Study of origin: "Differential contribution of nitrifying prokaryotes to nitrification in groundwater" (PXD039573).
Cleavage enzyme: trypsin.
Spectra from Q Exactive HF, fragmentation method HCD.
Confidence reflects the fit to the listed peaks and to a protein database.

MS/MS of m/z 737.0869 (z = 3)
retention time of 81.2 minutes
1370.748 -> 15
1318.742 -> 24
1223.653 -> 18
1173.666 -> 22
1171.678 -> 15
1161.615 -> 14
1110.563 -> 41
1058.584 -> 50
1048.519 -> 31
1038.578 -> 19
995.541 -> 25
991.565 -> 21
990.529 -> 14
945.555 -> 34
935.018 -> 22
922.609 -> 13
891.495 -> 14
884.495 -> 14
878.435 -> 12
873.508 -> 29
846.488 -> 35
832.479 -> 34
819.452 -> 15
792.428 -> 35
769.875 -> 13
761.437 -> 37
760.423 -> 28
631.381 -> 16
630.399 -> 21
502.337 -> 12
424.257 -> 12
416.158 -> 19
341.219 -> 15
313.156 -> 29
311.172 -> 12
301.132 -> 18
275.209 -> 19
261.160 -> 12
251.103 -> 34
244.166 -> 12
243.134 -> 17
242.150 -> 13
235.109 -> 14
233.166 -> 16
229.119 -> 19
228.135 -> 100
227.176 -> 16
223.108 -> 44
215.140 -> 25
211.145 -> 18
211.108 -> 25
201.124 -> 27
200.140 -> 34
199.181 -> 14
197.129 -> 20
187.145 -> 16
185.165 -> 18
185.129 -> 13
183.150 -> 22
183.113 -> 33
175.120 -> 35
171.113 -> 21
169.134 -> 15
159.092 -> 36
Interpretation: LNLTIAHQFIGQLEENIKK
Est. probability: 99%
Theoretical neutral mass: 2208.2267 Da | Cleavages seen: 12 of 18 | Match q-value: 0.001 | Measured neutral mass: 2208.239 Da | Order not fixed by the main ion series: L1-N2, I5-A6, H7-Q8, G11-Q12, N16-I17
Fragment assignments: 200.140: a2; 211.108: b2-NH3; 228.135: b2; 275.209: y2; 341.219: b3; 424.257: b4-H2O; 502.337: y4; 631.381: y5; 760.423: y6; 792.428: y13 2+; 873.508: y7; 884.495: y15 2+; 935.018: y16 2+; 991.565: y17 2+; 1038.578: b9; 1058.584: y9; 1171.678: y10; 1318.742: y11